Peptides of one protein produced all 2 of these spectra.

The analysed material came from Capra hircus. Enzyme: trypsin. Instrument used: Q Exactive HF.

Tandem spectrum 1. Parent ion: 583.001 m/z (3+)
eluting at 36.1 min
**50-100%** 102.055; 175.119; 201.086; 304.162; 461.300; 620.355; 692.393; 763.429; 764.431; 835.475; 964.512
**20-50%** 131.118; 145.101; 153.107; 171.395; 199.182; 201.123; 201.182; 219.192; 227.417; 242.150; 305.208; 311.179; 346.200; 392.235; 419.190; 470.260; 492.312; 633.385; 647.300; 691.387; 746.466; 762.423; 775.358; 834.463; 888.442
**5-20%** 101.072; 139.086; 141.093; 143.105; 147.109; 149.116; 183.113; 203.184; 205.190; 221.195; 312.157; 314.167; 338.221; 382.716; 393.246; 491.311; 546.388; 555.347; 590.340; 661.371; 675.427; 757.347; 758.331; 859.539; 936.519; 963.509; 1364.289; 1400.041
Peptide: LK[iTRAQ8plex]EALLQVEDER [0.99]
Marked peaks:
  101.072 Q immonium
  102.055 E immonium
  175.119 y1
  304.162 y2
  338.221 b3^2
  419.190 y3
  470.260 int(LQVE)
  546.388 b2
  633.385 int(K[iTRAQ8plex]EA)
  647.300 y5
  675.427 b3
  746.466 b4
  757.347 y6-18
  758.331 y6-17
  775.358 y6
  888.442 y7

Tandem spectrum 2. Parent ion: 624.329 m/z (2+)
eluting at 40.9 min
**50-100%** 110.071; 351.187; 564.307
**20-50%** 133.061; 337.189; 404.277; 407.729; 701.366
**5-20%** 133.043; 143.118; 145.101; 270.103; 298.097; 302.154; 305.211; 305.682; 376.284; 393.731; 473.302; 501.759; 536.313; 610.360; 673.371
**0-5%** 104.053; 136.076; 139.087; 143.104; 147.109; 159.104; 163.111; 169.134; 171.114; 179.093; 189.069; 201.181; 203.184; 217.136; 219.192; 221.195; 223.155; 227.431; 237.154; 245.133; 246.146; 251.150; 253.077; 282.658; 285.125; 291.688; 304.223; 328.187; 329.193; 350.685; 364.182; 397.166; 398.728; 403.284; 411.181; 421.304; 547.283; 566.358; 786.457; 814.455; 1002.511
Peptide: [iTRAQ8plex]-VC[Carbamidomethyl]HLMGIN [0.95]
Marked peaks:
  104.053 M immonium
  110.071 H immonium
  133.043 C(cam) immonium
  133.061 y1
  189.069 int(MG)
  223.155 int(HL-28)
  246.146 y2
  251.150 int(HL)
  270.103 int(C[Carbamidomethyl]H-28)
  298.097 int(C[Carbamidomethyl]H)
  302.154 int(LMG)
  305.211 cleaved tag
  376.284 a1
  398.728 b4-18^2
  404.277 b1
  407.729 b4^2
  411.181 int(C[Carbamidomethyl]HL)
  501.759 b6^2
  536.313 a2
  547.283 y5
  564.307 b2
  673.371 a3
  701.366 b3
  786.457 a4
  814.455 b4
  1002.511 b6

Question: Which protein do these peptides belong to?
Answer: Myosin-11 (MYH11, A0A452E5B5).